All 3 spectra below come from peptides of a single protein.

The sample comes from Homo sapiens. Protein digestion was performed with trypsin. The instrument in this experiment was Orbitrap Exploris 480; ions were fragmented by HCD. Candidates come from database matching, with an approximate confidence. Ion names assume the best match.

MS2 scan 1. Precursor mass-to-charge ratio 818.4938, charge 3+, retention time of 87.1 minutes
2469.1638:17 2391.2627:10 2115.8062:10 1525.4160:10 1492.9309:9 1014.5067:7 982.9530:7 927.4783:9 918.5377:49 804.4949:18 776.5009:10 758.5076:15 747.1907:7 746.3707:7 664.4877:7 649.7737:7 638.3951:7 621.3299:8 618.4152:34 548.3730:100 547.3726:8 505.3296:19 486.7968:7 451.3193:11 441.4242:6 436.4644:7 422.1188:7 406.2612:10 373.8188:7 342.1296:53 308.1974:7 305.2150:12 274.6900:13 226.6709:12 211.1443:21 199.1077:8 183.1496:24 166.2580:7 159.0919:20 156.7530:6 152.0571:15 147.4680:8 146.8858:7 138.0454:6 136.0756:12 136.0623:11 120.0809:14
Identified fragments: 451.3193: y1; 548.3730: y2; 274.6900: y2(2+); 758.5076: y4; 406.2612: b1; 505.3296: b2; 618.4152: b3; 804.4949: b4; 918.5377: b5; 776.5009: a4; 183.1496: int. IP-CO; 211.1443: int. IP; 308.1974: int. PLP; 342.1296: int. PED; 159.0919: imm(W); 305.2150: cleaved tag
Rank 1: (tmtpro)-TVLWNPEDLIPLPIPK(tmtpro)
Posterior probability: 99%

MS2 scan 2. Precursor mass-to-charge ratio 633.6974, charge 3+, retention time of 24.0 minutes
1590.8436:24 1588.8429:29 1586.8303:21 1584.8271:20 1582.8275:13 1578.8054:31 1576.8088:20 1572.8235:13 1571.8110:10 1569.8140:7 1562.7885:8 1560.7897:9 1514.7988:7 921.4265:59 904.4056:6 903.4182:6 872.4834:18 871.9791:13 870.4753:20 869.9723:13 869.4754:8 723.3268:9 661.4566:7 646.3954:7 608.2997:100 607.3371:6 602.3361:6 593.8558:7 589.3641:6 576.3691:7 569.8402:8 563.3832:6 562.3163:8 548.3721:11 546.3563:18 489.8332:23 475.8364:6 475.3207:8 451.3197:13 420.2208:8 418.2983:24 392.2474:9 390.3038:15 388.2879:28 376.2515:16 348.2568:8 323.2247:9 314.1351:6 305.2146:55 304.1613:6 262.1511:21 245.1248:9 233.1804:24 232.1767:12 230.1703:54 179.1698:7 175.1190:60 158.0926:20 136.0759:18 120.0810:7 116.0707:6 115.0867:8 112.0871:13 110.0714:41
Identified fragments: 175.1190: y1; 262.1511: y2; 420.2208: y4; 608.2997: y6; 723.3268: y7; 921.4265: y9; 418.2983: b1; 546.3563: b2; 489.8332: b3(2+); 646.3954: b6(2+); 158.0926: y1-NH3; 245.1248: y2-NH3; 903.4182: y9-H2O; 904.4056: y9-NH3; 390.3038: a1; 314.1351: int. PTD; 112.0871: imm(R-NH3); 305.2146: cleaved tag
Rank 1: (tmtpro)-LQK(tmtpro)PTDSTASSR
Posterior probability: 99%

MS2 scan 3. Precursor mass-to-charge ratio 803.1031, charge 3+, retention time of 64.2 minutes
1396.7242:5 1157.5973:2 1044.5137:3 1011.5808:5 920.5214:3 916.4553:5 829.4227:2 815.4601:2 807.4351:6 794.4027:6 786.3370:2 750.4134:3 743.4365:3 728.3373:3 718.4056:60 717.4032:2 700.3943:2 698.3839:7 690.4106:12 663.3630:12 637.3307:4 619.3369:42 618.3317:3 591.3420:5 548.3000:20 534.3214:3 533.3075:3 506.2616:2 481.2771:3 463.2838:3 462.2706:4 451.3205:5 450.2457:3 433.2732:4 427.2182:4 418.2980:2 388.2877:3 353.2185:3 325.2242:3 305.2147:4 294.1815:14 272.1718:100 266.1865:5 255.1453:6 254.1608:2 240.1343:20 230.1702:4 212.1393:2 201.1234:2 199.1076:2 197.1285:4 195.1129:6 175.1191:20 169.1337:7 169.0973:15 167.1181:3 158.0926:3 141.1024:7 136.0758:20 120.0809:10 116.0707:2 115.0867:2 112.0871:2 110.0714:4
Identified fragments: 175.1191: y1; 272.1718: y2; 698.3839: y6; 829.4227: y7; 916.4553: y8; 1044.5137: y9; 1157.5973: y10; 1396.7242: y13; 433.2732: b1; 548.3000: b2; 619.3369: b3; 718.4056: b4; 815.4601: b5; 1011.5808: b7; 158.0926: y1-NH3; 254.1608: y2-H2O; 255.1453: y2-NH3; 700.3943: b4-H2O; 591.3420: a3; 690.4106: a4; 141.1024: int. PA-CO; 167.1181: int. PP-CO; 169.0973: int. PA; 169.1337: int. VP-CO; 195.1129: int. PP; 197.1285: int. VP; 199.1076: int. PT; 240.1343: int. PAA; 294.1815: int. VPP; 353.2185: int. PAAL; 427.2182: int. PTLD; 462.2706: int. PPVPA; 481.2771: int. PAALQ; 533.3075: int. PPVPAA; 112.0871: imm(R-NH3); 305.2147: cleaved tag
Rank 1: (tmtpro)-QDAVPPVPAALQSMPTLDPR
Posterior probability: 99%

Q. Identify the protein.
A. Zinc finger CCCH domain-containing protein 4 (ZC3H4, Q9UPT8).

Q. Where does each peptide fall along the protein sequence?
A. TVLWNPEDLIPLPIPK (976-991), QDAVPPVPAALQSMPTLDPR (992-1011), LQKPTDSTASSR (1082-1093).

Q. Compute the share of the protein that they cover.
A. The coverage comes to 48 of 1303 residues, or 4%.